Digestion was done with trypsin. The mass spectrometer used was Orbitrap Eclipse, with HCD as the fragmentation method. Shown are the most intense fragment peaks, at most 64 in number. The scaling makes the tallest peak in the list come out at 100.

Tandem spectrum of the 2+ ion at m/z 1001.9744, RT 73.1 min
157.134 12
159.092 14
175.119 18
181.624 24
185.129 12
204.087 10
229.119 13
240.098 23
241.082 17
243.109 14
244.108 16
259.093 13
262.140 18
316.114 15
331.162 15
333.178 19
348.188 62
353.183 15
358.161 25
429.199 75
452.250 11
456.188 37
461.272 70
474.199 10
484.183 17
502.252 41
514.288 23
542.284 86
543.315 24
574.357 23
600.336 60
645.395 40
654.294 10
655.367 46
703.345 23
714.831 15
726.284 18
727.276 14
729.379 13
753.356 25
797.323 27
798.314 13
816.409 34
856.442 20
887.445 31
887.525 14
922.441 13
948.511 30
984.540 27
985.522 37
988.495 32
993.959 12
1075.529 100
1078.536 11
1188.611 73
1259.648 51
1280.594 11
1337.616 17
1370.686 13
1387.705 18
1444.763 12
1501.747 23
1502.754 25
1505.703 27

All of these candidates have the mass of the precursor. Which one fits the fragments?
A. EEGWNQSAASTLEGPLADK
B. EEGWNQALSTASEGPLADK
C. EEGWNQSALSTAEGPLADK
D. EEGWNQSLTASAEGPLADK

Final answer: B, EEGWNQALSTASEGPLADK. Totals of matched b and y ions: 10 for A, 15 for B, 11 for C and 11 for D.

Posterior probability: 99%
Assignments: 159.09 immonium W | 241.08 b2-18 | 259.09 b2 | 262.14 y2 | 316.11 b3 | 333.18 y3 | 484.18 b4-18 | 543.32 y5 | 600.34 y6 | 726.28 b6-18 | 729.38 y7 | 797.32 b7-18 | 798.31 b7-17 | 816.41 y8 | 887.45 y9 | 988.50 y10 | 1075.53 y11 | 1188.61 y12 | 1259.65 y13 | 1370.69 y14-17 | 1387.71 y14 | 1501.75 y15 | 1502.75 y15+i